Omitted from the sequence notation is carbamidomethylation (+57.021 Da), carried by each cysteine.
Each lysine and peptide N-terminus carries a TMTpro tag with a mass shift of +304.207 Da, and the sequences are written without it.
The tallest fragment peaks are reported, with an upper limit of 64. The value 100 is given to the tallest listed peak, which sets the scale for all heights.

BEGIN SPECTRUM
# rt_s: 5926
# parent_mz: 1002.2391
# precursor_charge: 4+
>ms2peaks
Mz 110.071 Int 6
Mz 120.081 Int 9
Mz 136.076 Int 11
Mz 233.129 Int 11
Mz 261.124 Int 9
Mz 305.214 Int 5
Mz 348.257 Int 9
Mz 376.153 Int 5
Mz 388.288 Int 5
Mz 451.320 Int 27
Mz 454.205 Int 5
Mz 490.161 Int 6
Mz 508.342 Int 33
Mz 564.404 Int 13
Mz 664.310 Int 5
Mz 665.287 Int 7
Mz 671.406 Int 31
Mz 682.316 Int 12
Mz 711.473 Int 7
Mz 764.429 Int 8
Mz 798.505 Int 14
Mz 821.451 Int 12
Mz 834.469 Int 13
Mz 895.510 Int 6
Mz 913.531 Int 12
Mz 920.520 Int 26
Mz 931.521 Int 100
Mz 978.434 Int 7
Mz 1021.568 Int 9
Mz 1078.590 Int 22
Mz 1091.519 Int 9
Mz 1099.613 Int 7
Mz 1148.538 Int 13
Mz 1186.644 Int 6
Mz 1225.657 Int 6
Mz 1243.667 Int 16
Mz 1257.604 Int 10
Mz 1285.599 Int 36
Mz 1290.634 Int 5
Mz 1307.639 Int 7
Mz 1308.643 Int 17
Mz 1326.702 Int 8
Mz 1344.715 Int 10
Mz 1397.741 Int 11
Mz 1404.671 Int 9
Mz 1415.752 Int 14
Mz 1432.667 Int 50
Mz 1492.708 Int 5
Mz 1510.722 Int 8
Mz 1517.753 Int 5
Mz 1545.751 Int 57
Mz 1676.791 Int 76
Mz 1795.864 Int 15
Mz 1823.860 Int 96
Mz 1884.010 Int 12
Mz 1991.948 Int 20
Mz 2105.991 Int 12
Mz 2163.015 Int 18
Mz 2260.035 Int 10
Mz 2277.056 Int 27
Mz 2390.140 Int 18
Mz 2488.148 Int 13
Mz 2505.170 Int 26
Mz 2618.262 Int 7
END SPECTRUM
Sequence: DEDAENLGHFIMFPANGNIDLM(+15.99)YFPYYGK (confidence 99%)
Mods: oxidation on M22; Share of listed intensity explained: 75%; Cleavages seen: 22 of 28; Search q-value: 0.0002; Source protein: Sodium/potassium-transporting ATPase subunit beta-2 (Atp1b2, P13638); Location: 205-233; Taxon: Rattus norvegicus; Precursor neutral mass: 4004.927 Da; Order taken from the database: D1-D3, A4-N6, P14-A15, M22-Y23
Peaks accounted for: immonium H at 110.071; immonium F at 120.081; immonium Y at 136.076; internal PY-28 at 233.129; internal PY at 261.124; intact tag at 305.214; internal DLM(+15.99) at 376.153; y1 at 451.320; internal PANGN at 454.205; y2 at 508.342; b3 at 664.310; y3 at 671.406; y4 at 834.469; y5 at 931.521; b6 at 978.434; y6 at 1078.590; b7 at 1091.519; b8 at 1148.538; a9 at 1257.604; b9 at 1285.599; a10 at 1404.671; b10 at 1432.667; a11 at 1517.753; b11 at 1545.751; b12 at 1676.791; a13 at 1795.864; b13 at 1823.860; b15 at 1991.948; b16 at 2105.991; b17 at 2163.015; b18-17 at 2260.035; b18 at 2277.056; b19 at 2390.140; b20-17 at 2488.148; b20 at 2505.170; b21 at 2618.262

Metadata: Taxon: Rattus norvegicus. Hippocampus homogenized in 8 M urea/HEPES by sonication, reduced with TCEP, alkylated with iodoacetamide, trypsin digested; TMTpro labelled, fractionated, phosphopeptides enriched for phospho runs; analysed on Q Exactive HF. Sample conditions: material: hippocampus; time: aged (70 weeks old at start); tmt mix: ethanol gavage and water gavage rats; fraction: 6. Digestion enzyme: trypsin. The instrument was Q Exactive HF.